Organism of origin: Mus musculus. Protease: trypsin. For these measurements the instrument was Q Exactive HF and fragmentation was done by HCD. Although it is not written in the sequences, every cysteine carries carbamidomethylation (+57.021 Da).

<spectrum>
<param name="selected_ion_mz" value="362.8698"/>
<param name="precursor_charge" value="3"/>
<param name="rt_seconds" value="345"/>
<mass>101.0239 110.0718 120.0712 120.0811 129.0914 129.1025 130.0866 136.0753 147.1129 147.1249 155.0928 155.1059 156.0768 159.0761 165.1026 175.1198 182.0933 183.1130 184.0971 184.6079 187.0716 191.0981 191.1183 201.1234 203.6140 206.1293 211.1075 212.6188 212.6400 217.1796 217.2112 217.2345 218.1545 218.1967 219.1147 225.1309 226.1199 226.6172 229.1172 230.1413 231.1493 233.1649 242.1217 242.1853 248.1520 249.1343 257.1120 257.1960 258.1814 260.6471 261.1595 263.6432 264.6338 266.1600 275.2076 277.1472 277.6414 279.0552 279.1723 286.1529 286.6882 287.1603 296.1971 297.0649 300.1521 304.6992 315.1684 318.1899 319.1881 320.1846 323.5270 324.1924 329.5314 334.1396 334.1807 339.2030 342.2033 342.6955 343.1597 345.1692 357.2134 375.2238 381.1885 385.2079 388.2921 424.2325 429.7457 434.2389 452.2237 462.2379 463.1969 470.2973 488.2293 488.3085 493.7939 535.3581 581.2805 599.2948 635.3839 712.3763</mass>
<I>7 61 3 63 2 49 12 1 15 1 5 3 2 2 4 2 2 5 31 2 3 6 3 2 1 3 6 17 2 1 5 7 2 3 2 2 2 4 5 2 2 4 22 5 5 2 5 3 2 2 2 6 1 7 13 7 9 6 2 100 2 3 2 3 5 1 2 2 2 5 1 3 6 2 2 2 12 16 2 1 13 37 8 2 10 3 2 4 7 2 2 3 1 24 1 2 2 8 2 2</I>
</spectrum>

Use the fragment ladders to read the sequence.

The precursor ion (m/z 362.8698, charge 3+) has a neutral mass of 1085.588 Da.

Reading the y ions from the C-terminus, with water plus a proton (19.018) as the start:
y1 147.1129: +128.0951 = K
y ion 375.2238: +228.1109 = perhaps D + L/I, or E + V, or M + P (order unknown)
y ion 488.3085: +113.0847 = L/I
y ion 635.3839: +147.0754 = F
The last y ion falls 451.21 short of MH+, which corresponds to a gap (residues unknown)

The b-ion series, read from the N-terminus, with a start of 1.007 (one proton):
b2 266.1600: +265.1527 = perhaps H + K (order unknown)
b3 381.1885: +115.0285 = D
b4 452.2237: +71.0352 = A
b5 599.2948: +147.0711 = F
b6 712.3763: +113.0815 = L/I
Beyond the last b ion, up to the whole peptide (MH+, less water): 356.21 = a gap (residues unknown)

Result: [265.1527 Da]DAFL[228.1109 Da]K, incomplete where a mass is shown. Any L could be I.

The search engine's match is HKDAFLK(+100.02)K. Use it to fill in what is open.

Gap 265.1527 -> HK (265.154)
Gap 228.1109 -> K(+100.02) (228.111)
The peptide's calculated mass is 1085.587 Da.

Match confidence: confident, 99%
Interpreted peaks: 120.0811 (Imm-F), 110.0718 (Imm-H), 129.1025 (y1-18), 375.2238 (y2), 488.3085 (y3), 147.1129 (y1), 357.2134 (y2-18), 130.0866 (y1-17), 599.2948 (b5), 381.1885 (b3), 266.1600 (b2), 452.2237 (b4), 191.0981 (b3^2), 248.1520 (b2-18), 300.1521 (b5^2), 226.6172 (b4^2), 470.2973 (y3-18), 424.2325 (a4), 334.1396 (internal DAF), 318.1899 (y4^2), 249.1343 (b2-17), 182.0933 (b3-18^2), 581.2805 (b5-18), 635.3839 (y4), 462.2379 (b7-17^2), 712.3763 (b6), 315.1684 (internal KDA)